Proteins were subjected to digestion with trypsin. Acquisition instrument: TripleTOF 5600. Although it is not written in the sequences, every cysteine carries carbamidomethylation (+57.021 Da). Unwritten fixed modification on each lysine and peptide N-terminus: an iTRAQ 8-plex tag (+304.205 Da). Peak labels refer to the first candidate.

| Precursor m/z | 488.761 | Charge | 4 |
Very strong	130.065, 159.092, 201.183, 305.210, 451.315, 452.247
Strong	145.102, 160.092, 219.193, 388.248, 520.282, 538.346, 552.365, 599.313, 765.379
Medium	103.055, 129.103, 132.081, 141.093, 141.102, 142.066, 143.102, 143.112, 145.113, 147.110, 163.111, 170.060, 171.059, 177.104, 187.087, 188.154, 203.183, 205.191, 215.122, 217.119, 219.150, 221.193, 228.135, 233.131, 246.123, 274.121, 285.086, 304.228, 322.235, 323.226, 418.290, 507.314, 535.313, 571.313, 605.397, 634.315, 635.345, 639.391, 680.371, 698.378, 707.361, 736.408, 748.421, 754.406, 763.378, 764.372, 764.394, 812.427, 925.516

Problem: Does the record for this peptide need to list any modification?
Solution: The answer is yes: oxidation on M1.

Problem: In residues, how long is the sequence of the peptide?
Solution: 12 amino acid residues.

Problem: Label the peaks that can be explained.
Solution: 451.315 is y1, 538.346 is y2, 639.391 is y3, 754.406 is y4, 452.247 is b1, 599.313 is b2, 698.378 is b3, 812.427 is b5, 925.516 is b6, 736.408 is y4-H2O, 535.313 is b2-CH4SO, 680.371 is b3-H2O, 748.421 is b5-CH4SO, 571.313 is a2, 228.135 is internal-GGL, 159.092 is imm W, 305.210 is tag ion

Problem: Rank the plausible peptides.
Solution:
* M(+15.99)FVGGLSWDTSK [near certain, 99%]

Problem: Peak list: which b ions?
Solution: b1, b2, b3, b5 and b6.

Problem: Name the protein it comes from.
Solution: Heterogeneous nuclear ribonucleoprotein A/B (Hnrnpab, Q99020), residues 77 to 88.

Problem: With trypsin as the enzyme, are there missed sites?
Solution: None.

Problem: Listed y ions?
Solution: y1, y2, y3 and y4.